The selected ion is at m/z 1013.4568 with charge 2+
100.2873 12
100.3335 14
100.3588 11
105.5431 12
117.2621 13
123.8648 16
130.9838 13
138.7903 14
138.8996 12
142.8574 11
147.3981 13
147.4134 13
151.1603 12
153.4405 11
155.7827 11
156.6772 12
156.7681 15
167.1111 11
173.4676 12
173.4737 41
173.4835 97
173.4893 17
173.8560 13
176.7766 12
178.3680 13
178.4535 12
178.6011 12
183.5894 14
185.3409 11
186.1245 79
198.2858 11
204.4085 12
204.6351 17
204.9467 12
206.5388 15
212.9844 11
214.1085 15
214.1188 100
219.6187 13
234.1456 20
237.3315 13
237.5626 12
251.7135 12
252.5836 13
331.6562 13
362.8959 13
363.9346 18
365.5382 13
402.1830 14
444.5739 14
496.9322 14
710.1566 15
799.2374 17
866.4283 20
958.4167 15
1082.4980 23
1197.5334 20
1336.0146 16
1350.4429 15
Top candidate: NVMGLEDANSEEFNELSK (prob. 0.90)
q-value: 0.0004
Protein match: CTP synthase (pyrG, Q72BL2)
Position in protein: 394-411
Taxon: Nitratidesulfovibrio vulgaris
Observed mass: 2024.899 Da
Marked peaks: 234.1456 is y2; 866.4283 is y7; 1082.4980 is y9; 214.1188 is b2; 402.1830 is b4; 186.1245 is a2

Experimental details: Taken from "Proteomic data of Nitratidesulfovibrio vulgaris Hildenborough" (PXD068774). The biological source of the sample is Nitratidesulfovibrio vulgaris str. Hildenborough. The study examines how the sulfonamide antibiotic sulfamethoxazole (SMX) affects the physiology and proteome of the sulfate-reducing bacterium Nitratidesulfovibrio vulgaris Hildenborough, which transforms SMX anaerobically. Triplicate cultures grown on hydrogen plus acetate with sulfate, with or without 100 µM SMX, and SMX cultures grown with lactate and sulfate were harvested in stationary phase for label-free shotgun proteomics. Conditions of this sample: strain: Hildenborough DSM 644; material: whole cell pellet; treatment: no sulfamethoxazole; dose: 0 µM; medium: hydrogen, acetate, sulfate; time: day 31, late stationary phase; extract: tryptic digest of crude extract. Proteolysis: trypsin. The fragmentation method was HCD, and the measurements were made on Orbitrap Fusion.